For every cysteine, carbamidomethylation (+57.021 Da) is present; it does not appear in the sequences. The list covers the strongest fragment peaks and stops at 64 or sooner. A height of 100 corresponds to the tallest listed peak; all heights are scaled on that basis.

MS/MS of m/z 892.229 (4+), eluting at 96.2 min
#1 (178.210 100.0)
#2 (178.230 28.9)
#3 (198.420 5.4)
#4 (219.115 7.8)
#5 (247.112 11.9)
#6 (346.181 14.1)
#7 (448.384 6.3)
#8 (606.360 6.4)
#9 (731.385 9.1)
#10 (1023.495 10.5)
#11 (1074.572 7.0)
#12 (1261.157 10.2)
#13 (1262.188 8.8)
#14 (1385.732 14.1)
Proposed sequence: M(+15.99)VVPVAALFTPLK(+114.04)ERPDLPPIQYEPVLCSR (60%); else another sequence or form (40%)
Precursor neutral mass: 3564.887 Da
Ions assigned: 219.115: a2, 247.112: b2, 346.181: b3, 731.385: y6, 1023.495: y8, 1261.157: y20^2+

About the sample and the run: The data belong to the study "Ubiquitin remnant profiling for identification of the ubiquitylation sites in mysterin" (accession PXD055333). Origin (species): Homo sapiens. Recorded for this sample: strain: HEK293T; material: cells; genotype: mysterin RING finger mutant (H4014N) overexpression; extract: K-ε-GG ubiquitin remnant peptide enrichment. Proteins were subjected to digestion with trypsin. Instrument: Orbitrap Fusion Lumos, HCD.